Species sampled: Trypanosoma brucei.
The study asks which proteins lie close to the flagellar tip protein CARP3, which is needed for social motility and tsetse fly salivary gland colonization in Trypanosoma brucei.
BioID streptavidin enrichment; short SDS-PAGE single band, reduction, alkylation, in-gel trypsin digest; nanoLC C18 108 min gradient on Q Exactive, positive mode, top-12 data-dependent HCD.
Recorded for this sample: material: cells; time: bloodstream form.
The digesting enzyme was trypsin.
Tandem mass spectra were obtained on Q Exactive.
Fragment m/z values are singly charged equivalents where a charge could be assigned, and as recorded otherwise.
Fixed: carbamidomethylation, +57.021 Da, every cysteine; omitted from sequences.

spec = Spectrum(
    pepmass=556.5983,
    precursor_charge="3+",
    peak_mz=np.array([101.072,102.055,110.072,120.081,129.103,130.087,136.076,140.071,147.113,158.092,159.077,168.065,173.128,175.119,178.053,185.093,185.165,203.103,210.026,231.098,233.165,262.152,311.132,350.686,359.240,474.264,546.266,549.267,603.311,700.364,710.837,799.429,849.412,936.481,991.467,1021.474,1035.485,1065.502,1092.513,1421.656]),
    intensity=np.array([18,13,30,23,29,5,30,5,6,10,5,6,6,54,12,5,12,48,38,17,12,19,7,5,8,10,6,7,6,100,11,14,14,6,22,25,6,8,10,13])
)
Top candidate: TEQAAACHVPEDAIR - high, 99%
Mods: only the fixed ones
Precursor error: -0.1 ppm
Bond coverage: 7 of 14
From protein: Flagellar attachment zone protein 1 (FAZ1, Q585H6)
Protein positions: 462-476
Residues the ladder does not order: T1-E2, Q3-H8, A13-I14
Peak annotations: 101.072 (immonium Q) | 102.055 (immonium E) | 110.072 (immonium H) | 158.092 (y1-NH3) | 175.119 (y1) | 203.103 (a2) | 231.098 (b2) | 350.686 (y6++) | 359.240 (y3) | 474.264 (y4) | 603.311 (y5) | 700.364 (y6) | 710.837 (y13-NH3++) | 799.429 (y7)